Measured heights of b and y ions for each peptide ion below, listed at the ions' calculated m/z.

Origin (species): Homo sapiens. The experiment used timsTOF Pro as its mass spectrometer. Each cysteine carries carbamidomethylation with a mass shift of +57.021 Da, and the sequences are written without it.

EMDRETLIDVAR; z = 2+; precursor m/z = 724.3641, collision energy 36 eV
246.156	14	y2
345.224	100	y3
460.251	26	y4
532.218	15	b4
573.336	28	y5
661.261	24	b5
686.420	14	y6
762.309	11	b6
787.467	17	y7
875.393	19	b7
916.510	16	y8
988.477	3	b8
1103.504	20	b9
1202.572	9	b10
1273.609	7	b11

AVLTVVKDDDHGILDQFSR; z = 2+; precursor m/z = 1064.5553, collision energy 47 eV
284.197	88	b3
385.245	43	b4
409.219	53	y3
484.313	68	b5
537.278	52	y4
583.381	51	b6
652.305	100	y5
765.389	43	y6
826.503	44	b8
878.473	19	y7
935.495	52	y8
1056.557	32	b10
1072.553	43	y9
1193.616	32	b11
1302.607	13	y11
1417.634	67	y12

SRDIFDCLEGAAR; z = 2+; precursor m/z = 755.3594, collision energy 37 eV
359.167	83	b3
374.215	75	y4
472.251	62	b4
503.257	38	y5
616.341	40	y6
734.347	78	b6
776.372	76	y7
891.399	41	y8
894.377	17	b7
1007.461	40	b8
1038.467	38	y9
1136.504	100	b9